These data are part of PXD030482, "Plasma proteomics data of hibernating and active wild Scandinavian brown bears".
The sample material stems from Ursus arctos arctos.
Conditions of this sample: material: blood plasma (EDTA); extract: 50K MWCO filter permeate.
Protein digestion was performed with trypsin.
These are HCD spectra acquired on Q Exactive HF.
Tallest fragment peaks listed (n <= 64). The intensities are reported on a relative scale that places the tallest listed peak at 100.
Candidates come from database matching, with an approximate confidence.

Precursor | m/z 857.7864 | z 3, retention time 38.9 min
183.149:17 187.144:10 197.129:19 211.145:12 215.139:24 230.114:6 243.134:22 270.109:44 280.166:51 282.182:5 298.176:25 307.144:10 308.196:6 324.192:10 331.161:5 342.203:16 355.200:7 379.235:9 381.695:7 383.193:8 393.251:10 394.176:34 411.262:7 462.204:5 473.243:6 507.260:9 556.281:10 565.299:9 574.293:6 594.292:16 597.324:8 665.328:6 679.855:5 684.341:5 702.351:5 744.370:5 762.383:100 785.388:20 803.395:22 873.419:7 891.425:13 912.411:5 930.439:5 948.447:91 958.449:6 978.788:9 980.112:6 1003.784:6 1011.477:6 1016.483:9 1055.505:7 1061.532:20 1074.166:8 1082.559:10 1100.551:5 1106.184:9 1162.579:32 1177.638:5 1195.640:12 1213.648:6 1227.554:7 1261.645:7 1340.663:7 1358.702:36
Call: EIVMTQTPLSLPVTLGEPASISC[+57.0215]K
Reliability: very strong
Mods: carbamidomethylation on C23
Bond coverage: 18 of 23
Observed mass: 2570.337 Da
Stretches of unproven order: E1-I2, P8-L11, C23-K24
Peak labels: y7 at 762.383, y9 at 948.447, internal PLS-H2O at 280.166, y13 at 1358.702, y3 at 394.176, y11 at 1162.579, internal PLS at 298.176, a2 at 215.139, b2 at 243.134, b7 at 803.395, y10 at 1061.532, b7-H2O at 785.388, internal PV at 197.129, internal PL-CO at 183.149, y5 at 594.292, b3 at 342.203, y8 at 891.425, b11-H2O at 1195.640, internal PL at 211.145, b3-H2O at 324.192, y2 at 307.144, b10-H2O at 1082.559, b5-H2O at 556.281, y4 at 507.260, internal PVTLGE at 597.324, y8-H2O at 873.419, internal PLSL at 411.262, y7++ at 381.695, y12 at 1261.645, b4 at 473.243, b11 at 1213.648, internal TQ at 230.114, y6 at 665.328, b5 at 574.293, y9-H2O at 930.439, internal MTQT at 462.204, y7-H2O at 744.370, y13++ at 679.855, b6 at 702.351, b6-H2O at 684.341, internal TQT at 331.161